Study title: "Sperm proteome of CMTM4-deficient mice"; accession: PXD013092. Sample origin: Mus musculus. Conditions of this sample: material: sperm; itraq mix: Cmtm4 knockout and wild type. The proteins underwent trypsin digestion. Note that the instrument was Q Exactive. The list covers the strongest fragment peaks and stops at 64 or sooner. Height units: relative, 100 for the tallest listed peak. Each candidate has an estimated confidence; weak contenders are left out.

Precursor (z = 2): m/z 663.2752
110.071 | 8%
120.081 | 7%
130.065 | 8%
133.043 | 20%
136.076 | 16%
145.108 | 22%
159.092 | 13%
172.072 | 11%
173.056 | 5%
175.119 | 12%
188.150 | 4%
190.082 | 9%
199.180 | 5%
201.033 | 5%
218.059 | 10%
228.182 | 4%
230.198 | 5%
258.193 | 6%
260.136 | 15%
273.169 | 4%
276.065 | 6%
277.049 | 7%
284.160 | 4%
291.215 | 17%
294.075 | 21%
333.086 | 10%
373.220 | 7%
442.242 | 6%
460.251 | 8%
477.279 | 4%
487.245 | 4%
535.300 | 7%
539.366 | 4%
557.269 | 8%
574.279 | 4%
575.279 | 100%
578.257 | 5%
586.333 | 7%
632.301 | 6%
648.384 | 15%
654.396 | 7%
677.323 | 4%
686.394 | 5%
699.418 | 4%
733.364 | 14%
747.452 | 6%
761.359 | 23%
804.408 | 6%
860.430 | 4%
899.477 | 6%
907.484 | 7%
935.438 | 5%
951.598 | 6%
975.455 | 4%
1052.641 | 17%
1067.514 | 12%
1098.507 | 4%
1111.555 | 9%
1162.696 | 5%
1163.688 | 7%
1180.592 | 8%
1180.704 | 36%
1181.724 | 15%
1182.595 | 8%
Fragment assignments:
b4+ 575.279
b5+ 761.359
intact tag 145.108
y2+ 294.075
imm. C(cam) 133.043
b1+ 260.136
a5+ 733.364
imm. W 159.092
y3-H2O+ 333.086
b4-H2O+ 557.269
b3+ 460.251
b2+ 373.220
b3-H2O+ 442.242
y2-H2O+ 276.065
b7+ 975.455
b6+ 860.430
Candidates, best first:
* (+144.10)-DLSDWVDGC(+57.02)D | 0.99
Molecular formula: C52[13C]3H80N13[15N]O22S | Theoretical neutral mass: 1324.5363 Da | Precursor mass error: -0.4 ppm | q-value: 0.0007 | Cleavage: one end was not made by the enzyme | Order not shown by the fragments: C9-D10